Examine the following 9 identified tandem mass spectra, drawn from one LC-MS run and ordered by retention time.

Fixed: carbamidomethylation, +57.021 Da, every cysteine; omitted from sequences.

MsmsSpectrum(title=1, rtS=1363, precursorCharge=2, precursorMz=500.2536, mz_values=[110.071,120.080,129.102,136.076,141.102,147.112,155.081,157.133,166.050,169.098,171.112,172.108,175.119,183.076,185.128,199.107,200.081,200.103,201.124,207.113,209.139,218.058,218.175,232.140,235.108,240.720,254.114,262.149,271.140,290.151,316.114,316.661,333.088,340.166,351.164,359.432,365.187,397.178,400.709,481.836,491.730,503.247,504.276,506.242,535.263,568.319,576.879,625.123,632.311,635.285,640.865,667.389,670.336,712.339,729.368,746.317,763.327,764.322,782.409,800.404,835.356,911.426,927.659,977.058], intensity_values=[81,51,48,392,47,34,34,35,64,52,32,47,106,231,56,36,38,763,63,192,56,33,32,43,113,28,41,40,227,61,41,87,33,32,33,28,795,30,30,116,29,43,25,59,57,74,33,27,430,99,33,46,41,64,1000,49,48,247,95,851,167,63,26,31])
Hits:
1) AQAPPSWSR | very strong
Modifications: none
Ions assigned:
* 175.119 = y(1) +R
* 262.149 = y(2) +S
* 535.263 = y(4) +SW
* 632.311 = y(5) +P
* 316.661 = y(5)++
* 729.368 = y(6) +P
* 365.187 = y(6)++
* 800.404 = y(7) +A
* 400.709 = y(7)++
* 200.103 = b(2) +AQ
* 271.140 = b(3) +A
* 712.339 = y(6)-NH3
* 183.076 = b(2)-NH3
* 254.114 = b(3)-NH3
* 351.164 = b(4)-NH3
* 172.108 = a(2)
* 141.102 = int. AP-CO
* 169.098 = int. AP

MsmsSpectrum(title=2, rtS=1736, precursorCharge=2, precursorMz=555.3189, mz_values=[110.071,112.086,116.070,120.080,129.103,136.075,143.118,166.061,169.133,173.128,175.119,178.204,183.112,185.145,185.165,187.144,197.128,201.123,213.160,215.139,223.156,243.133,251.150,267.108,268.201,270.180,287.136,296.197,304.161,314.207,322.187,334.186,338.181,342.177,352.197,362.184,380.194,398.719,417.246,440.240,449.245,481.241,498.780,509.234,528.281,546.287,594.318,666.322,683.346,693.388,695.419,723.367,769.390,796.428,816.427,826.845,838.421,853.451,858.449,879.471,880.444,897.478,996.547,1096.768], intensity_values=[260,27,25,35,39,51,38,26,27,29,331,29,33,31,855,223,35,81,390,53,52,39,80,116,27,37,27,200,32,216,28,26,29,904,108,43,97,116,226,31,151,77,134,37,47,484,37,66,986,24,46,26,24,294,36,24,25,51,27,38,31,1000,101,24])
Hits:
1) LVTIHEIER | very strong
Modifications: none
Ions assigned:
* 175.119 = y(1) +R
* 304.161 = y(2) +E
* 417.246 = y(3) +I
* 546.287 = y(4) +E
* 683.346 = y(5) +H
* 342.177 = y(5)++
* 796.428 = y(6) +I
* 398.719 = y(6)++
* 897.478 = y(7) +T
* 449.245 = y(7)++
* 996.547 = y(8) +V
* 498.780 = y(8)++
* 213.160 = b(2) +LV
* 314.207 = b(3) +T
* 693.388 = b(6) +IHE
* 287.136 = y(2)-NH3
* 528.281 = y(4)-H2O
* 666.322 = y(5)-NH3
* 879.471 = y(7)-H2O
* 880.444 = y(7)-NH3
* 440.240 = y(7)-H2O++
* 296.197 = b(3)-H2O
* 185.165 = a(2)
* 173.128 = int. VT-CO
* 183.112 = int. VT-H2O
* 187.144 = int. TI-CO
* 197.128 = int. TI-H2O
* 201.123 = int. VT
* 215.139 = int. TI
* 223.156 = int. IH-CO
* 243.133 = int. EI
* 251.150 = int. IH
* 267.108 = int. HE
* 334.186 = int. TIH-H2O
* 352.197 = int. TIH
* 362.184 = int. IHE-H2O
* 380.194 = int. IHE
* 481.241 = int. TIHE
* 509.234 = int. HEIE
* 110.071 = imm(H)
* 112.086 = imm(R-NH3)

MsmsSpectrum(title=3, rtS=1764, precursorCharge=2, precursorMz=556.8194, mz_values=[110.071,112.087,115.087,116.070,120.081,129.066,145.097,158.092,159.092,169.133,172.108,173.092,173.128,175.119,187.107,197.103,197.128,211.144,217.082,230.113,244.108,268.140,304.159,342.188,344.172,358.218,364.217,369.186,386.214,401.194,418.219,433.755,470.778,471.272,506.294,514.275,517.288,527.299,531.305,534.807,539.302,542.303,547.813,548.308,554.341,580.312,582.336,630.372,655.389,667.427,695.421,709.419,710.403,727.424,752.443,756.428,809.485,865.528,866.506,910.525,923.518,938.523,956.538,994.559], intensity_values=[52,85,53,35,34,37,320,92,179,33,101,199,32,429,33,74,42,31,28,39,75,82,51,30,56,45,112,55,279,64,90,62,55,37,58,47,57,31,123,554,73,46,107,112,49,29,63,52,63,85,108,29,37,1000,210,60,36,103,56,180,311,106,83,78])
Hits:
1) TAGRPVLGWR | very strong
Modifications: none
Ions assigned:
* 175.119 = y(1) +R
* 418.219 = y(3) +GW
* 531.305 = y(4) +L
* 630.372 = y(5) +V
* 727.424 = y(6) +P
* 364.217 = y(6)++
* 470.778 = y(8)++ +GR
* 506.294 = y(9)++ +A
* 173.092 = b(2) +TA
* 230.113 = b(3) +G
* 386.214 = b(4) +R
* 582.336 = b(6) +PV
* 695.421 = b(7) +L
* 752.443 = b(8) +G
* 938.523 = b(9) +W
* 158.092 = y(1)-NH3
* 344.172 = y(2)-NH3
* 401.194 = y(3)-NH3
* 514.275 = y(4)-NH3
* 710.403 = y(6)-NH3
* 866.506 = y(7)-NH3
* 433.755 = y(7)-NH3++
* 923.518 = y(8)-NH3
* 994.559 = y(9)-NH3
* 369.186 = b(4)-NH3
* 145.097 = a(2)
* 358.218 = a(4)
* 554.341 = a(6)
* 667.427 = a(7)
* 910.525 = a(9)
* 547.813 = prec-H2O++
* 548.308 = prec-NH3++
* 129.066 = int. AG
* 169.133 = int. PV-CO
* 197.128 = int. PV
* 244.108 = int. GW
* 112.087 = imm(R-NH3)
* 159.092 = imm(W)

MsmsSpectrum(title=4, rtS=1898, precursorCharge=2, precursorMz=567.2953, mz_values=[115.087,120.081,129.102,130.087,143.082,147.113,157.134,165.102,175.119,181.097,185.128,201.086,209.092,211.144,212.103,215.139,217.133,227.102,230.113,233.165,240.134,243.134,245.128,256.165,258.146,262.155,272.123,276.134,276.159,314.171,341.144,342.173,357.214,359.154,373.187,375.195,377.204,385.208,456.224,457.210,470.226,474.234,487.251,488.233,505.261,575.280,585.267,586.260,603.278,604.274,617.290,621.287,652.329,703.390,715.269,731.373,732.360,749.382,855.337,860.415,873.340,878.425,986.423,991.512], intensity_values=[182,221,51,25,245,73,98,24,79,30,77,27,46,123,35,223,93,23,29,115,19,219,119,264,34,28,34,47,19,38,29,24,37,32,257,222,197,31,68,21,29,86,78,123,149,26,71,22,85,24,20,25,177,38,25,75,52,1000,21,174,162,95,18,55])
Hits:
1) AALEPFQTEK | very strong
Modifications: none
Ions assigned:
* 147.113 = y(1) +K
* 276.159 = y(2) +E
* 377.204 = y(3) +T
* 505.261 = y(4) +Q
* 652.329 = y(5) +F
* 749.382 = y(6) +P
* 375.195 = y(6)++
* 878.425 = y(7) +E
* 991.512 = y(8) +L
* 143.082 = b(2) +AA
* 256.165 = b(3) +L
* 385.208 = b(4) +E
* 129.102 = y(1)-H2O
* 130.087 = y(1)-NH3
* 258.146 = y(2)-H2O
* 487.251 = y(4)-H2O
* 488.233 = y(4)-NH3
* 731.373 = y(6)-H2O
* 732.360 = y(6)-NH3
* 860.415 = y(7)-H2O
* 115.087 = a(2)
* 357.214 = a(4)
* 157.134 = int. AL-CO
* 185.128 = int. AL
* 209.092 = int. EP-H2O
* 212.103 = int. QT-H2O
* 215.139 = int. LE-CO
* 217.133 = int. PF-CO
* 227.102 = int. EP
* 230.113 = int. QT
* 243.134 = int. LE
* 245.128 = int. PF
* 276.134 = int. FQ
* 314.171 = int. ALE
* 341.144 = int. QTE-H2O
* 359.154 = int. QTE
* 373.187 = int. PFQ
* 474.234 = int. PFQT
* 603.278 = int. PFQTE
* 120.081 = imm(F)

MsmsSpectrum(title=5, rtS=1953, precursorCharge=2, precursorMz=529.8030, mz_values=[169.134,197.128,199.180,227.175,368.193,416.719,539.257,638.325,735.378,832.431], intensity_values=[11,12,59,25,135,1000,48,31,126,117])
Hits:
1) LLPPVSGGYR | strong
Modifications: none
Ions assigned:
* 539.257 = y(5)
* 638.325 = y(6) +V
* 735.378 = y(7) +P
* 368.193 = y(7)++
* 832.431 = y(8) +P
* 416.719 = y(8)++
* 227.175 = b(2) +LL
* 199.180 = a(2)
* 169.134 = int. PV-CO
* 197.128 = int. PV

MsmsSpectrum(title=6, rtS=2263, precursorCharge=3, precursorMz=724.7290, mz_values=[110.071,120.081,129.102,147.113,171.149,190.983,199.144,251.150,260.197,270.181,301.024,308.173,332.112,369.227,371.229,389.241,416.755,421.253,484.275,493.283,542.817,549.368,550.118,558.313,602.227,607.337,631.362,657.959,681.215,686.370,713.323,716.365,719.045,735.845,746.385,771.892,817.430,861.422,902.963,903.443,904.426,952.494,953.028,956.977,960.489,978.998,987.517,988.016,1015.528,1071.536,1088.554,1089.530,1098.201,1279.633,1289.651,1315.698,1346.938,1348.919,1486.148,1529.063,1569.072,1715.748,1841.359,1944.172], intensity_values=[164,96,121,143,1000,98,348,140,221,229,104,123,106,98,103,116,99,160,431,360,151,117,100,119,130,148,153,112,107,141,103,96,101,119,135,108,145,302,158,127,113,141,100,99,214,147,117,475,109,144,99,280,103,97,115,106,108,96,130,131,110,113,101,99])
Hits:
1) VVAVHLHQTVQVDDELEIK | very strong
Modifications: none
Ions assigned:
* 147.113 = y(1) +K
* 260.197 = y(2) +I
* 389.241 = y(3) +E
* 631.362 = y(5) +EL
* 746.385 = y(6) +D
* 861.422 = y(7) +D
* 960.489 = y(8) +V
* 1088.554 = y(9) +Q
* 987.517 = y(17)++
* 199.144 = b(2) +VV
* 270.181 = b(3) +A
* 493.283 = b(9)++
* 542.817 = b(10)++ +V
* 129.102 = y(1)-H2O
* 371.229 = y(3)-H2O
* 978.998 = y(17)-NH3++
* 484.275 = b(9)-H2O++
* 171.149 = a(2)
* 719.045 = prec-NH3+++
* 251.150 = int. HL
* 308.173 = int. AVH
* 421.253 = int. AVHL
* 110.071 = imm(H)

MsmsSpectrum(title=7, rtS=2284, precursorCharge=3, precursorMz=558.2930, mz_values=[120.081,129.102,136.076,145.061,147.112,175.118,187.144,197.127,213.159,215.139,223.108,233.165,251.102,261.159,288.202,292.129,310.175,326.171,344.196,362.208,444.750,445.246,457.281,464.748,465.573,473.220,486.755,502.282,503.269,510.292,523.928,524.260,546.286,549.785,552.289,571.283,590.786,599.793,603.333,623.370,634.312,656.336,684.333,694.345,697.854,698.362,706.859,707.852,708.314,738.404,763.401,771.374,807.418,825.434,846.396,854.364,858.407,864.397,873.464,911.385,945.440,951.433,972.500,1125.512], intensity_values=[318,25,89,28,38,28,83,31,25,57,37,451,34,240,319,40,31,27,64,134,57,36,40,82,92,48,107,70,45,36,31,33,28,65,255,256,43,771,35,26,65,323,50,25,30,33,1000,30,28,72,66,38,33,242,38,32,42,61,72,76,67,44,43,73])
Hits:
1) FLTLGPVSSHSSGDLR | very strong
Modifications: none
Ions assigned:
* 175.118 = y(1) +R
* 288.202 = y(2) +L
* 634.312 = y(6)
* 771.374 = y(7) +H
* 858.407 = y(8) +S
* 945.440 = y(9) +S
* 473.220 = y(9)++
* 571.283 = y(11)++ +PV
* 599.793 = y(12)++ +G
* 656.336 = y(13)++ +L
* 706.859 = y(14)++ +T
* 763.401 = y(15)++ +L
* 261.159 = b(2) +FL
* 362.208 = b(3) +T
* 590.786 = y(12)-H2O++
* 697.854 = y(14)-H2O++
* 344.196 = b(3)-H2O
* 457.281 = b(4)-H2O
* 684.333 = b(14)-H2O++
* 233.165 = a(2)
* 552.289 = prec-H2O+++
* 145.061 = int. SG
* 187.144 = int. LT-CO
* 197.127 = int. PV
* 215.139 = int. LT
* 120.081 = imm(F)
* 698.362 = y(14)-H2O++ isotope

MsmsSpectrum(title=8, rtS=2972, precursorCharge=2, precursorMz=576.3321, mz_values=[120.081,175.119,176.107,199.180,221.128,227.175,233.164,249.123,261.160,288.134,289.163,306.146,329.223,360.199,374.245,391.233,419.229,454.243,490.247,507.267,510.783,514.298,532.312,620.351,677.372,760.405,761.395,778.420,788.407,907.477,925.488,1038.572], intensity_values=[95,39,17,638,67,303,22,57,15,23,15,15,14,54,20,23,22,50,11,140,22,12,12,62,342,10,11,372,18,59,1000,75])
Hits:
1) IIFTGLFANR | very strong
Modifications: none
Ions assigned:
* 175.119 = y(1) +R
* 289.163 = y(2) +N
* 360.199 = y(3) +A
* 507.267 = y(4) +F
* 620.351 = y(5) +L
* 677.372 = y(6) +G
* 778.420 = y(7) +T
* 925.488 = y(8) +F
* 1038.572 = y(9) +I
* 227.175 = b(2) +II
* 374.245 = b(3) +F
* 532.312 = b(5) +TG
* 760.405 = y(7)-H2O
* 761.395 = y(7)-NH3
* 907.477 = y(8)-H2O
* 454.243 = y(8)-H2O++
* 510.783 = y(9)-H2O++
* 514.298 = b(5)-H2O
* 199.180 = a(2)
* 221.128 = int. FT-CO
* 233.164 = int. IF-CO
* 249.123 = int. FT
* 261.160 = int. IF
* 288.134 = int. FTG-H2O
* 306.146 = int. FTG
* 419.229 = int. IFTG
* 120.081 = imm(F)

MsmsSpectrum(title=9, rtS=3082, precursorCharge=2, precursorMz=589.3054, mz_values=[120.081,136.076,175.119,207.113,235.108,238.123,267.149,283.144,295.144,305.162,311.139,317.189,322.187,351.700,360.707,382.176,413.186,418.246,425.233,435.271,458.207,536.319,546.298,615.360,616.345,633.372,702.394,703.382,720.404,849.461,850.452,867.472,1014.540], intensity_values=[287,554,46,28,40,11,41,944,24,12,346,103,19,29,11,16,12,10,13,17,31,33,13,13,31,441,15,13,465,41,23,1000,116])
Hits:
1) YFFSPTLFR | very strong
Modifications: none
Ions assigned:
* 175.119 = y(1) +R
* 322.187 = y(2) +F
* 435.271 = y(3) +L
* 536.319 = y(4) +T
* 633.372 = y(5) +P
* 317.189 = y(5)++
* 720.404 = y(6) +S
* 360.707 = y(6)++
* 867.472 = y(7) +F
* 1014.540 = y(8) +F
* 311.139 = b(2) +YF
* 458.207 = b(3) +F
* 305.162 = y(2)-NH3
* 418.246 = y(3)-NH3
* 615.360 = y(5)-H2O
* 616.345 = y(5)-NH3
* 702.394 = y(6)-H2O
* 703.382 = y(6)-NH3
* 351.700 = y(6)-H2O++
* 849.461 = y(7)-H2O
* 850.452 = y(7)-NH3
* 425.233 = y(7)-H2O++
* 283.144 = a(2)
* 207.113 = int. FS-CO
* 235.108 = int. FS
* 267.149 = int. FF-CO
* 295.144 = int. FF
* 382.176 = int. FFS
* 120.081 = imm(F)
* 136.076 = imm(Y)

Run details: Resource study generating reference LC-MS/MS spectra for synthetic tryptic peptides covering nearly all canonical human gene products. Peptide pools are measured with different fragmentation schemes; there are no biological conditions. The sample: run type: standard. Fragmentation was done with HCD. The sample consists of synthetic peptides.